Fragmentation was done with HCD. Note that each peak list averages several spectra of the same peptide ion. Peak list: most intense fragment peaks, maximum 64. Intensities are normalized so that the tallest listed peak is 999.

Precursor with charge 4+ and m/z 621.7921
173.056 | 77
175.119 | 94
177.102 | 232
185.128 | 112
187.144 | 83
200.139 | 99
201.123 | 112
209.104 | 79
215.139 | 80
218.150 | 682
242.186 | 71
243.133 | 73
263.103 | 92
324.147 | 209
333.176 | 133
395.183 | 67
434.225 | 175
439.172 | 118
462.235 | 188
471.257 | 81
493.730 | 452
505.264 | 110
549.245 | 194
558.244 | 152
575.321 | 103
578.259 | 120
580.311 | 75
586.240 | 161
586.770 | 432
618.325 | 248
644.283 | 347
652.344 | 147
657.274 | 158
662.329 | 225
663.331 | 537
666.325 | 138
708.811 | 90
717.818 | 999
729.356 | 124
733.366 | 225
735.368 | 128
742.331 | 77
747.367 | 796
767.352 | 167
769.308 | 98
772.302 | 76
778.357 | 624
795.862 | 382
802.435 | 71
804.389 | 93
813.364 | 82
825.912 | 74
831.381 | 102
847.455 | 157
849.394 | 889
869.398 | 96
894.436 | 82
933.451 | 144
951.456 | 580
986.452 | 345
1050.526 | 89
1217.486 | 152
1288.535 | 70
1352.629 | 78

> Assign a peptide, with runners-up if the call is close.
GDLKGFEFGVFDWHAN(deam)GTATDAK
ID confidence: 0.99

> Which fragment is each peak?
y2 218.150; y3 333.176; y4 434.225; y5 505.264; y7 663.331; y8 778.357; y9 849.394; y10 986.452; y10^2 493.730; y11^2 586.770; y12^2 644.283; y13^2 717.818; y14^2 767.352; y15^2 795.862; y16^2 869.398; b2 173.056; b5 471.257; b6 618.325; b7 747.367; b8 894.436; b9 951.456; b10 1050.526; y2-H2O 200.139; y2-NH3 201.123; y4-NH3^2 209.104; y9-H2O 831.381; y11-NH3^2 578.259; y13-H2O^2 708.811; b7-H2O 729.356; b9-H2O 933.451; int(LK) 242.186; int(FD) 263.103; int(WH) 324.147; int(WHA) 395.183; int(DWH) 439.172; int(KGFE) 462.235; int(FDWH) 586.240

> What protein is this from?
Leu/Ile/Val-binding protein (livJ, P0AD96), residues 345 to 367.